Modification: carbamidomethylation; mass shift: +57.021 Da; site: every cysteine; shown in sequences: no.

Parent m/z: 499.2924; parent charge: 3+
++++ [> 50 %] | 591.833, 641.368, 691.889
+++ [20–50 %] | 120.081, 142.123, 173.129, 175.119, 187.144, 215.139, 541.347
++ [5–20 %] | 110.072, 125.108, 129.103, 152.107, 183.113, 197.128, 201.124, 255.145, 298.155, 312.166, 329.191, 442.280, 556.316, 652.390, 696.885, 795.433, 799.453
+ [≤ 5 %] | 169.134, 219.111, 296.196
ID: LTVADALRDVLGPR
Certainty: very high
Other candidates: none
PTMs: none
Molecular formula: C65H114N20O20
Calculated mass: 1494.8518 Da
Precursor mass error: +2.4 ppm
Cleavages seen: 8 of 13
Protein: GDP-4-dehydro-6-deoxy-D-mannose reductase (rmd, Q1D1J5)
Organism: Myxococcus xanthus
Observed mass: 1494.855 Da
What each peak is: y12²⁺ (641.37) | y13²⁺ (691.89) | y11²⁺ (591.83) | int(TV-CO) (173.13) | a2 (187.14) | b2 (215.14) | y1 (175.12) | y5 (541.35) | int(TV) (201.12) | y10²⁺ (556.32) | b2-H2O (197.13) | y3 (329.19) | y3-NH3 (312.17) | y2-NH3 (255.15) | int(TV-H2O) (183.11) | y4 (442.28) | b3-H2O (296.20)

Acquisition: Organism(s): Myxococcus xanthus DK 1622. Conditions of this sample: strain: DK1622 derivative. The proteins underwent trypsin digestion. MS instrument: Q Exactive.